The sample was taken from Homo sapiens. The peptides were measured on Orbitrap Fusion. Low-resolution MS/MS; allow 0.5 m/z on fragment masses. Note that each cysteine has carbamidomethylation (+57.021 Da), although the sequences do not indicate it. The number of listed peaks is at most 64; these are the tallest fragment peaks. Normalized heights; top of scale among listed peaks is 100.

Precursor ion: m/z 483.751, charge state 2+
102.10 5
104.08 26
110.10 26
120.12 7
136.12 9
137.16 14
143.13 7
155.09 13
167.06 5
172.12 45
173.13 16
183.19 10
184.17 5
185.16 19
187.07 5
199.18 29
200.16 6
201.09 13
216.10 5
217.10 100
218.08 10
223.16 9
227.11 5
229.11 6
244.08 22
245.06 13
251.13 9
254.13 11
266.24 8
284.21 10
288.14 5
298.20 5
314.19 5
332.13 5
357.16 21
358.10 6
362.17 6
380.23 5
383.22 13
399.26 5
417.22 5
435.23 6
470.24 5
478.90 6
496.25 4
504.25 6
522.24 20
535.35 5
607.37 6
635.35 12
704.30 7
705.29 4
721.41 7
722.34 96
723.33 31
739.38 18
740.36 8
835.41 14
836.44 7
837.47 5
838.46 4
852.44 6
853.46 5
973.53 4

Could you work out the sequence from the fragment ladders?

For the precursor at m/z 483.751 in charge state 2+, the neutral mass is 965.487 Da.

Series: y; read from: C-terminus; start: water plus a proton (19.018):
y ion 185.16: +166.14 = an unresolved gap
y ion 435.23: +250.07 = a gap that fits H + L/I, or S + Y (order open)
y ion 522.24: +87.01 = S
y ion 635.35: +113.11 = L/I
y ion 722.34: +86.99 = S
y ion 835.41: +113.07 = L/I
Last y ion to whole peptide (MH+): 131.08 = M

Here is the b series, read from the N-terminus and starting from a proton (1.007):
b2 245.06: +244.05 = a gap that fits D + E, or F + P, or L/I + M, or M(+15.99) + P (order open)
b3 332.13: +87.07 = S

Reading, N- to C-terminus: MLSLS[250.07][166.14] (unresolved stretches are given as masses). Each L may be isoleucine.

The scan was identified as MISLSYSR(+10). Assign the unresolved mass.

250.07 = YS (calculated 250.095)
166.14 = R(+10) (calculated 166.109)
Its calculated mass is 965.488 Da, and the precursor gives 965.487.

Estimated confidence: secure
Fragment assignments: 136.12 imm(Y), 167.06 y1-18, 185.16 y1, 217.10 a2, 227.11 b2-18, 245.06 b2, 254.13 y2-18, 314.19 b3-18, 332.13 b3, 435.23 y3, 522.24 y4, 635.35 y5, 704.30 y6-18, 722.34 y6, 723.33 y6 M+1, 835.41 y7, 836.44 y7 M+1